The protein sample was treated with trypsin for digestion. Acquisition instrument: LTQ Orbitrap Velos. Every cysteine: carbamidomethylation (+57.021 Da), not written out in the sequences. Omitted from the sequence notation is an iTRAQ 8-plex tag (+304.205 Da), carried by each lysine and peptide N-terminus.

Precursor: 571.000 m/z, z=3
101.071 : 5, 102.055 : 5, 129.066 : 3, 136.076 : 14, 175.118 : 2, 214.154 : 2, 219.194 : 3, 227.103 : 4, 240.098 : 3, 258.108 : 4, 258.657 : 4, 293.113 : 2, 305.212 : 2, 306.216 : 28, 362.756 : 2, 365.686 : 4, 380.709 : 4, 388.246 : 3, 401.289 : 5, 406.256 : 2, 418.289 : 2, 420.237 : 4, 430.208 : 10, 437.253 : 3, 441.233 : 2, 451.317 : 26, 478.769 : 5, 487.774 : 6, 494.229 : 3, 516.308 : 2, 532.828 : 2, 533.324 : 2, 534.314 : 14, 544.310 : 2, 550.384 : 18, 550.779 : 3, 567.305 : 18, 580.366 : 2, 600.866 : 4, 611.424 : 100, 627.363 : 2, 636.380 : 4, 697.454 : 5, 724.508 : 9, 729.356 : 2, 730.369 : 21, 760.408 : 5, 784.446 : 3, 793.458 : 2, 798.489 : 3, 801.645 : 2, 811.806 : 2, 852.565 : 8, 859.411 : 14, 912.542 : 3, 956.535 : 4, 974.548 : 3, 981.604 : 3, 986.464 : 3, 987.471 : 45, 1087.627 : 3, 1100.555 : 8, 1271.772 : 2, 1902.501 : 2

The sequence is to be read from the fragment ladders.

Precursor m/z 571.000, charge 3+, neutral mass 1709.978 Da.

y fragments, read from the C-terminus, starting with one water and one proton (19.018):
y1 175.118: +156.100 = R
y3 401.289: +226.171 = possibly L/I + L/I
y5 611.424: +210.135 = maybe L/I + P; order not shown
y6 724.508: +113.084 = L/I
y7 852.565: +128.057 = Q
y8 981.604: +129.039 = E
Beyond the last y ion, up to the whole peptide (MH+): 729.38 = an unread stretch

The b ladder begins at 1.007 (a proton) and is read from the N-terminus:
b1 420.237: +419.230 = D with the terminal +304.21
b2 567.305: +147.068 = F
b3 730.369: +163.064 = Y
b4 859.411: +129.042 = E
b5 987.471: +128.060 = Q
b6 1100.555: +113.084 = L/I

So far the sequence reads DFYEQL[gap 210.135][gap 226.171]R, with masses in place of the unread parts. L is written for L/I.

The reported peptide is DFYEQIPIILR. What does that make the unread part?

PI accounts for the 210.135 gap (calc. 210.137).
IL accounts for the 226.171 gap (calc. 226.168).
Its calculated mass is 1709.966 Da, and the precursor gives 1709.978.

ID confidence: 99%
Peak labels: 175.12 [y1]; 401.29 [y3]; 611.42 [y5]; 306.22 [y5++]; 724.51 [y6]; 362.76 [y6++]; 852.57 [y7]; 981.60 [y8]; 420.24 [b1]; 567.31 [b2]; 730.37 [b3]; 859.41 [b4]; 987.47 [b5]; 1100.56 [b6]; 240.10 [EQ-H2O internal]; 258.11 [EQ internal]; 293.11 [YE internal]; 101.07 [imm(Q)]; 102.06 [imm(E)]; 136.08 [imm(Y)]; 305.21 [cleaved tag]